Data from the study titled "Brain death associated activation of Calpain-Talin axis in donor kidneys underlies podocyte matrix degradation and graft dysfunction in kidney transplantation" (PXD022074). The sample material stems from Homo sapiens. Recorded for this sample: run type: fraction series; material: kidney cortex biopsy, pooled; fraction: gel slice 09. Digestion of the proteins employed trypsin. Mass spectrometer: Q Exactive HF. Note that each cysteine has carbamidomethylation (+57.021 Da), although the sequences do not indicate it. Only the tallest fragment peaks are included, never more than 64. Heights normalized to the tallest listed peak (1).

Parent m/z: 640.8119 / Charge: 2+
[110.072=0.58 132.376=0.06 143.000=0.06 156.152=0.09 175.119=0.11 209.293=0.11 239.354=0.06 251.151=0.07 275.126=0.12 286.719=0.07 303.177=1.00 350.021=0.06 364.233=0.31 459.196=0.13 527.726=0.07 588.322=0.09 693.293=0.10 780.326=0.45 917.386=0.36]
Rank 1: IIHHSGSMDQR, 99%
Modifications: none | Calculated mass: 1279.6092 Da | Explained intensity: 87% | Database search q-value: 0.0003 | From protein: 1-phosphatidylinositol 4,5-bisphosphate phosphodiesterase delta-1 (PLCD1, P51178) | Stretches of unproven order: G6-D9
Ions assigned: 110.072 imm. H | 175.119 y1 | 251.151 internal-IH | 275.126 internal-HH | 303.177 y2 | 364.233 b3 | 459.196 y8++ | 527.726 y9++ | 588.322 b5 | 693.293 y6 | 780.326 y7 | 917.386 y8